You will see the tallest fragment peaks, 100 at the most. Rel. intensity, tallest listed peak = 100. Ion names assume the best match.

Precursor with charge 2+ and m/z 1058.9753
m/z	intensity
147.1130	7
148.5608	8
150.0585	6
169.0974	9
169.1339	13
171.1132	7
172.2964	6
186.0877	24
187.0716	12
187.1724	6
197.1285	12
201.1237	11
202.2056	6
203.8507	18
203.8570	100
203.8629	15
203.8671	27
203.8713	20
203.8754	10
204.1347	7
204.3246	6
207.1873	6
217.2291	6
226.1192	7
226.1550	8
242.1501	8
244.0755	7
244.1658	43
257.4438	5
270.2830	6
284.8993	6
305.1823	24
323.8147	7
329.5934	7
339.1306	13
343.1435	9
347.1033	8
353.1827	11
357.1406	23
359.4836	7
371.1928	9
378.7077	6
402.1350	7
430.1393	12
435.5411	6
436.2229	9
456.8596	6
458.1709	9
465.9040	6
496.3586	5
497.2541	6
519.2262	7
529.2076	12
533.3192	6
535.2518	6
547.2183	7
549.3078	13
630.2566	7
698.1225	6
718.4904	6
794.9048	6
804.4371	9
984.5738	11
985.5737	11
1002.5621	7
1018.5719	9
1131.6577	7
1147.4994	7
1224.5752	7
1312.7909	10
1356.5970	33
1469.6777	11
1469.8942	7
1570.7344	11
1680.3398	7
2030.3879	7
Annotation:
m/z 147.11: y1
m/z 187.07: b2
m/z 204.13: y2
m/z 305.18: y3
m/z 347.10: b3
m/z 430.14: b4-H2O
m/z 436.22: y4
m/z 519.23: a5
m/z 529.21: b5-H2O
m/z 547.22: b5
m/z 549.31: y5
m/z 630.26: b6-H2O
m/z 1356.60: y12
m/z 1469.68: y13
m/z 1570.73: y14
Best hit: ADC(cam)TVTISDDDFVELMTGK
Estimated confidence: 99%
Mods: carbamidomethylation on C3
Monoisotopic mass: 2115.9340 Da
Precursor error: +0.9 ppm
Share of listed intensity explained: 21%
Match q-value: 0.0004
Neutral mass: 2115.936 Da
Stretches of unproven order: A1-D2, T4-V5, S8-E14

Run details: The peptides come from proteins digested with trypsin. The mass spectrometer was Q Exactive.